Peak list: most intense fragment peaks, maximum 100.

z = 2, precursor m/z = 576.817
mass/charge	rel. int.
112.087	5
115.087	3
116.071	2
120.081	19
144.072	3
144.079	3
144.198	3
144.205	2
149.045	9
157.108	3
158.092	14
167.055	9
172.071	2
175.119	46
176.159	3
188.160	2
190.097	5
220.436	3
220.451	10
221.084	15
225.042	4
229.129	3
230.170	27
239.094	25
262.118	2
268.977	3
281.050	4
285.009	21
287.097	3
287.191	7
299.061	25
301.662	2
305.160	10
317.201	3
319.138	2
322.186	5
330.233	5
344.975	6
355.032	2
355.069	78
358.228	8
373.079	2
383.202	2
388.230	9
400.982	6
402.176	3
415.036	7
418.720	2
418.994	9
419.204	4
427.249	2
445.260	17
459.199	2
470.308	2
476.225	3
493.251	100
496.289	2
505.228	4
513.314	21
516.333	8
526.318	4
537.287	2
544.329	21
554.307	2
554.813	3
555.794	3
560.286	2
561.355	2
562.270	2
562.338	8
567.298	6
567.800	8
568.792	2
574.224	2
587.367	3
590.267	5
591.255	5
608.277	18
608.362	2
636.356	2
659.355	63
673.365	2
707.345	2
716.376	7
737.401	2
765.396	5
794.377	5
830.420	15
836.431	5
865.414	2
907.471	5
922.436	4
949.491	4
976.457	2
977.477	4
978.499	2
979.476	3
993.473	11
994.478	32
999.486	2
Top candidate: (tmt)-SYGVEAAAR 0.90
Modified residues: a TMT 6/10/11-plex tag on the N-terminus
Backbone bonds with an ion: 8 of 8
Measured neutral mass: 1151.619 Da
Ions assigned: 112.087 (imm. R-NH3), 157.108 (y1-H2O), 158.092 (y1-NH3), 175.119 (y1), 229.129 (y2-NH3), 230.170 (whole tag), 317.201 (b1), 388.230 (y4), 418.720 (y8++), 537.287 (b3), 567.800 (precursor-H2O++), 608.362 (a4), 636.356 (b4), 673.365 (y7), 737.401 (a5), 765.396 (b5), 836.431 (b6), 907.471 (b7), 978.499 (b8)

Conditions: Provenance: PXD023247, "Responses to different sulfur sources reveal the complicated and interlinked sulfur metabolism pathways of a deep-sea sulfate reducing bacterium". The analysed material came from Oceanidesulfovibrio marinus. Sample details: run type: fraction series; strain: CS1; material: cells. Digestion of the proteins employed trypsin. The instrument was Q Exactive Plus, and the fragmentation method was HCD.